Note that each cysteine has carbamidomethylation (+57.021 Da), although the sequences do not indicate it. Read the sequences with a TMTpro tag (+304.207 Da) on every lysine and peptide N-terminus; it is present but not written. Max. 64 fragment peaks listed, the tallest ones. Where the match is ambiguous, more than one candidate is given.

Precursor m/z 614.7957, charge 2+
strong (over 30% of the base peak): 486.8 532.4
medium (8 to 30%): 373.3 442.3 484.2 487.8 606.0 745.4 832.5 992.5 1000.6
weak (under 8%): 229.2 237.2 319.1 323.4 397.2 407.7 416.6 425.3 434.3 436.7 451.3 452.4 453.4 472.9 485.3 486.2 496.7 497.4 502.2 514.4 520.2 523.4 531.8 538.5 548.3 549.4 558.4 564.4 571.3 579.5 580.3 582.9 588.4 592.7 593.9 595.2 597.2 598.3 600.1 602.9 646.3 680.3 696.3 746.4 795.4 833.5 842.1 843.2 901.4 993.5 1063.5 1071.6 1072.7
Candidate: EDPVSCAF [99%]
PTMs: only the fixed ones; Chemical formula: C47[13C]7H82N10[15N]2O18S; Calculated mass: 1227.5766 Da; Explained intensity: 28%; Bond coverage: 6 of 7; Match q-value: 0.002; Organism: Homo sapiens; Neutral mass: 1227.577 Da; Cleavage: one end was not made by the enzyme; Stretches of unproven order: P3-V4
Labelled peaks: y2 = 237.2; y3 = 397.2; b1 = 434.3; y4 = 484.2; y4 M+1 = 485.3; b2 = 549.4; p-H2O++ = 606.0; y6 = 680.3; b4 = 745.4; b4 M+1 = 746.4; y7 = 795.4; b5 = 832.5; b5 M+1 = 833.5; b6 = 992.5; b6 M+1 = 993.5; b7 = 1063.5

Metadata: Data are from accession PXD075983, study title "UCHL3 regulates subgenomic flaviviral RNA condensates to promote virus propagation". The sample is from Homo sapiens. Sample conditions: strain: HEK293; material: streptavidin pulldown of cell lysate; extract: biotinylated proteins (BASU proximity labelling, streptavidin enrichment); mixed conditions: ZIKV sfRNA-BoxB or control RNA motif, Zika virus or mock infection. Protease used: trypsin. The instrument was Q Exactive HF, and the fragmentation method was CID. Low-resolution MS/MS; allow 0.5 m/z on fragment masses.